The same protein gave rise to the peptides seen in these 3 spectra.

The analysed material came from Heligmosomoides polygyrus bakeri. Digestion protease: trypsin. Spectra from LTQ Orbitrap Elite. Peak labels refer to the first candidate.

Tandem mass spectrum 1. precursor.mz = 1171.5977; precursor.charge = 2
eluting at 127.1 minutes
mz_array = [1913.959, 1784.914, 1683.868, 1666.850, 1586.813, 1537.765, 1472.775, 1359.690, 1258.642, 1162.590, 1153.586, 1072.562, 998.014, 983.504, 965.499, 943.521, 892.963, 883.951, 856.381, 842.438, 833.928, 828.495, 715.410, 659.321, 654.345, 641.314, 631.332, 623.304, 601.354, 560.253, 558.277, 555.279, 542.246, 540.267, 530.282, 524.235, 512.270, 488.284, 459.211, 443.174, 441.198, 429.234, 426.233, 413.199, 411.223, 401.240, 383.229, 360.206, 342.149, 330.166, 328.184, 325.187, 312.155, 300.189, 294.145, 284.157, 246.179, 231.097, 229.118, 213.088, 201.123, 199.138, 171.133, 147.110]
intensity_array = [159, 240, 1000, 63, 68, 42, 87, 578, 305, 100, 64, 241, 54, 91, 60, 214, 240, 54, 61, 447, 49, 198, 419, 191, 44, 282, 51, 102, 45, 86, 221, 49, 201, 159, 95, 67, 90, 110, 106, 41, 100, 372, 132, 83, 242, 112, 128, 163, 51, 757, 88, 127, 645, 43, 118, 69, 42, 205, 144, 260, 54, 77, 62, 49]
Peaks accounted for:
147.110 → y1
246.179 → y2
488.284 → y4
715.410 → y7
828.495 → y8
943.521 → y9
1072.562 → y10
1258.642 → y11
1359.690 → y12
1472.775 → y13
1586.813 → y14
1683.868 → y15
842.438 → y15++
1784.914 → y16
892.963 → y16++
1913.959 → y17
231.097 → b2
330.166 → b3
429.234 → b4
558.277 → b5
659.321 → b6
983.504 → b9
1666.850 → y15-NH3
833.928 → y15-NH3++
883.951 → y16-H2O++
998.014 → y18-H2O++
213.088 → b2-H2O
312.155 → b3-H2O
411.223 → b4-H2O
540.267 → b5-H2O
641.314 → b6-H2O
965.499 → b9-H2O
401.240 → a4
530.282 → a5
631.332 → a6
1162.590 → p-H2O++
201.123 → internal-TV
229.118 → internal-VE
325.187 → internal-PNI
328.184 → internal-VVE
426.233 → internal-TPNI
Best match: ETVVETPNITWEDIGGLQNVK (confidence 99%)

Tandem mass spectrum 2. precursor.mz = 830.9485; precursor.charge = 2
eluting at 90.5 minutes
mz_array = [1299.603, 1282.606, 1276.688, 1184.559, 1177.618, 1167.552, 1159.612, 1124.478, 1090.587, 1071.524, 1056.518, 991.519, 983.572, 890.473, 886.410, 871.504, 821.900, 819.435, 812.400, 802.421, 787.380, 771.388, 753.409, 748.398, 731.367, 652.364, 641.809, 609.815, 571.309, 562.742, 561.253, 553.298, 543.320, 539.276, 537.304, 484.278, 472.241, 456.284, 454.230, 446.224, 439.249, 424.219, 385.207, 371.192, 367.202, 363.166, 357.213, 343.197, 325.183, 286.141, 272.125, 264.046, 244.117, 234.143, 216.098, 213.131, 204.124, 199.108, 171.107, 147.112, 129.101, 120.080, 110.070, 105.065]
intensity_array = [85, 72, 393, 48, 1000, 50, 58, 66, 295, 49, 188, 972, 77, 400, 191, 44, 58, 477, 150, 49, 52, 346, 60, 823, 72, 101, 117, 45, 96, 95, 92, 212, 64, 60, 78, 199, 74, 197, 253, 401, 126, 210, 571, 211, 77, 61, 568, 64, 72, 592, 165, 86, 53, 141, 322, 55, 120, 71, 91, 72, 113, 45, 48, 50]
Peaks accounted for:
147.112 → y1
424.219 → y4
537.304 → y5
748.398 → y7
819.435 → y8
890.473 → y9
991.519 → y10
1090.587 → y11
1177.618 → y12
1276.688 → y13
286.141 → b3
385.207 → b4
484.278 → b5
571.309 → b6
129.101 → y1-H2O
731.367 → y7-NH3
1159.612 → y12-H2O
553.298 → b6-H2O
652.364 → b7-H2O
753.409 → b8-H2O
357.213 → a4
456.284 → a5
272.125 → internal-GDV
343.197 → internal-VTAA
371.192 → internal-GDVV
Best match: LGDVVSVTAAPNIGYGK (confidence 99%)

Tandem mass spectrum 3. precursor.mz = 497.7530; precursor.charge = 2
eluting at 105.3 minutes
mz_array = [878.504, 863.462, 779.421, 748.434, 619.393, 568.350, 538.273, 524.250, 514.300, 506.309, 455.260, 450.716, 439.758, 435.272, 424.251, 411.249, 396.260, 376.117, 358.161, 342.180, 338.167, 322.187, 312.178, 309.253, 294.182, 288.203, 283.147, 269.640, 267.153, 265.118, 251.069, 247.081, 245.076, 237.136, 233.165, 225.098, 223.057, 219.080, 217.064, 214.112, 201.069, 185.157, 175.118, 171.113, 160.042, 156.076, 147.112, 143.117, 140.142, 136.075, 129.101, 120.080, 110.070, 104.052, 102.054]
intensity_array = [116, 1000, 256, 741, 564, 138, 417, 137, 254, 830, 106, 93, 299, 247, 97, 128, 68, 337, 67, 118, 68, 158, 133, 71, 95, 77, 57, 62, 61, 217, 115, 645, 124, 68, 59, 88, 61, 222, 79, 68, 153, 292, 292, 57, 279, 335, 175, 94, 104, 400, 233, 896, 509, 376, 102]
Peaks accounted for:
175.118 → y1
322.187 → y2
435.272 → y3
506.309 → y4
619.393 → y5
748.434 → y6
863.462 → y7
376.117 → b3
219.080 → a2
245.076 → internal-DE
358.161 → internal-DEL
102.054 → Imm-E
104.052 → Imm-M
120.080 → Imm-F
Best match: MDELALFR (confidence 99%)

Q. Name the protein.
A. vesicle-fusing ATPase (HPBE_LOCUS7408, A0A3P7Z3S7).

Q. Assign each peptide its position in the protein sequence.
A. MDELALFR (59-66), LGDVVSVTAAPNIGYGK (109-125), ETVVETPNITWEDIGGLQNVK (477-497).

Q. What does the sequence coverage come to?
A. 46 of 813 residues, which is 6%.